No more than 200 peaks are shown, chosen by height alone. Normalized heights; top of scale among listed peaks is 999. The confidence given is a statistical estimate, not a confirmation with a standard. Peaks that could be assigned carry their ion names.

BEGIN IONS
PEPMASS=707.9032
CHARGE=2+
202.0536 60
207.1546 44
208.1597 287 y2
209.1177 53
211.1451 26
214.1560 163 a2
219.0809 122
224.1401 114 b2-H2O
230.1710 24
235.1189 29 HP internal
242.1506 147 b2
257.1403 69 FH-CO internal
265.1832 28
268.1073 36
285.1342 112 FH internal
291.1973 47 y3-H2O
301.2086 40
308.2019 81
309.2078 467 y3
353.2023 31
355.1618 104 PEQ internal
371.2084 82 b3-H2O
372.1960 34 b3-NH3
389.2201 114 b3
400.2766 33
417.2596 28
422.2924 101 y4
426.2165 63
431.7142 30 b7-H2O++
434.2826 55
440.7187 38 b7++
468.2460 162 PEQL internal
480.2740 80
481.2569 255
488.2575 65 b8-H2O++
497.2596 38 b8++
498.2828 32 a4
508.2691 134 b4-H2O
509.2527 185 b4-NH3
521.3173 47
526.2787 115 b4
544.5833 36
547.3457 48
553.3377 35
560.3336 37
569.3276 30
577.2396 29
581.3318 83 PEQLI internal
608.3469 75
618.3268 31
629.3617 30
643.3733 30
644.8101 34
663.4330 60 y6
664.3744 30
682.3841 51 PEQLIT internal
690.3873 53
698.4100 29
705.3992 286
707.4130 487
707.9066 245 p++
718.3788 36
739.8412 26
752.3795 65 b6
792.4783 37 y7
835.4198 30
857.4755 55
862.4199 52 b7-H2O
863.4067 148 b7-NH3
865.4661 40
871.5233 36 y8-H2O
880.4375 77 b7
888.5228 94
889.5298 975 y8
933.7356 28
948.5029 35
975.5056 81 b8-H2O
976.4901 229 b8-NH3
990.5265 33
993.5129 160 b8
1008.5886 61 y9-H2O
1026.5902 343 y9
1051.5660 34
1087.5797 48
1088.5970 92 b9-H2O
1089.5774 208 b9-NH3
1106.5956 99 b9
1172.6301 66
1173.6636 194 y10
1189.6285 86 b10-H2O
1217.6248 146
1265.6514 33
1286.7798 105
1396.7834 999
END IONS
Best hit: QLFHPEQLITGK[+4.0251]
Probability: 50%
Next best: QIFHPEQLITGK[+4.0251] [50%]
Mass alone cannot separate the I and L versions.

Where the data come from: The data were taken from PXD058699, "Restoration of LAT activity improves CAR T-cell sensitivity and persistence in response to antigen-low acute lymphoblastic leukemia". Taxonomy: Homo sapiens. Proteins were subjected to digestion with trypsin. Instrument used: Q Exactive HF-X. Charge deconvolution was applied to those fragments whose charge was readable.